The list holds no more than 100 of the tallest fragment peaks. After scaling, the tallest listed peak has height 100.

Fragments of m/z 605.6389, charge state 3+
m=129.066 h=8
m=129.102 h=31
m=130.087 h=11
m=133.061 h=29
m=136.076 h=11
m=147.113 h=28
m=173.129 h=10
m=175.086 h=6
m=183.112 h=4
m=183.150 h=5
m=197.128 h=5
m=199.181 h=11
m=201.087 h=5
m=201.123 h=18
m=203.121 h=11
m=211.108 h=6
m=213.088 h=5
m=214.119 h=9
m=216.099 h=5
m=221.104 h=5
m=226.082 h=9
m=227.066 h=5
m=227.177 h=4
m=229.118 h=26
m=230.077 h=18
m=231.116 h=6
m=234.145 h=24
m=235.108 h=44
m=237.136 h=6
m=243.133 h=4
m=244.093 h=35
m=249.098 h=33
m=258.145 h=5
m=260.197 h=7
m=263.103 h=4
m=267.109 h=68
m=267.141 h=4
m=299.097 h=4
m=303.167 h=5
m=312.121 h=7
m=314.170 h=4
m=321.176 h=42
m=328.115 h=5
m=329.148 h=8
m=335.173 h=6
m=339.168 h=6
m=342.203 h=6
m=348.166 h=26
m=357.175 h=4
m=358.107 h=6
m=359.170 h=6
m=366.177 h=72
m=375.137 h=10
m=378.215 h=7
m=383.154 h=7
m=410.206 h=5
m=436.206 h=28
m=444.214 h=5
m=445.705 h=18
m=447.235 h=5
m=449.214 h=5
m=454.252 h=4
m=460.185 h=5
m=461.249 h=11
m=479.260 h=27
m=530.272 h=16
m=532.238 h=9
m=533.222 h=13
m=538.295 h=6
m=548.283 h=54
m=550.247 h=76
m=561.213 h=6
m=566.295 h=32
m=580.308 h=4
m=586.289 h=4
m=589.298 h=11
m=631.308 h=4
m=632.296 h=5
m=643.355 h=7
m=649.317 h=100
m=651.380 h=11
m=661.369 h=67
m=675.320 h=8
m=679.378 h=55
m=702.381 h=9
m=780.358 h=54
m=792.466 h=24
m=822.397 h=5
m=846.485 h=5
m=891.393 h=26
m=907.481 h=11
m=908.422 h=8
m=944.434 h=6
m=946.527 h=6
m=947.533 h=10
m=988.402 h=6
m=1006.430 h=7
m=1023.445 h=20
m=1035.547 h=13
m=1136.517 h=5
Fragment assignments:
147.11,y1 +K
234.15,y2 +S
321.18,y3 +S
436.21,y4 +D
550.25,y5 +N
649.32,y6 +V
780.36,y7 +M
908.42,y8 +Q
1023.45,y9 +D
1136.52,y10 +L
267.11,b2 +EH
366.18,b3 +V
479.26,b4 +L
566.30,b5 +S
679.38,b6 +L
792.47,b7 +L
907.48,b8 +D
454.25,b8++
1035.55,b9 +Q
129.10,y1-H2O
130.09,y1-NH3
303.17,y3-H2O
532.24,y5-H2O
533.22,y5-NH3
631.31,y6-H2O
632.30,y6-NH3
891.39,y8-NH3
445.71,y8-H2O++
249.10,b2-H2O
348.17,b3-H2O
461.25,b4-H2O
548.28,b5-H2O
661.37,b6-H2O
538.30,a5
651.38,a6
173.13,int(LS-CO)
183.11,int(LS-H2O)
199.18,int(LL-CO)
201.12,int(LS)
203.12,int(MV-CO)
214.12,int(VN)
216.10,int(DQ-CO)
227.18,int(LL)
229.12,int(LD)
230.08,int(ND)
231.12,int(MV)
237.14,int(HV)
244.09,int(DQ)
329.15,int(VND)
342.20,int(LLD)
357.18,int(LDQ)
460.19,int(MVND)
Candidates: {"EHVLSLLDQMVNDSSK": "99%"}
PTMs: none
Molecular formula: C76H127N21O28S
Calculated monoisotopic mass: 1813.8880 Da
Precursor mass error: +3.8 ppm
Intensity explained: 77%
Bonds covered: 14 of 15
Taxon: Caenorhabditis elegans
Precursor neutral mass: 1813.895 Da

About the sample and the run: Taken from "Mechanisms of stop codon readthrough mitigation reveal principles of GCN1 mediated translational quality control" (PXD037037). Species listed for the study: Caenorhabditis elegans and Homo sapiens. The enzyme used for digestion was trypsin. Instrument: Q Exactive HF (fragmentation by HCD).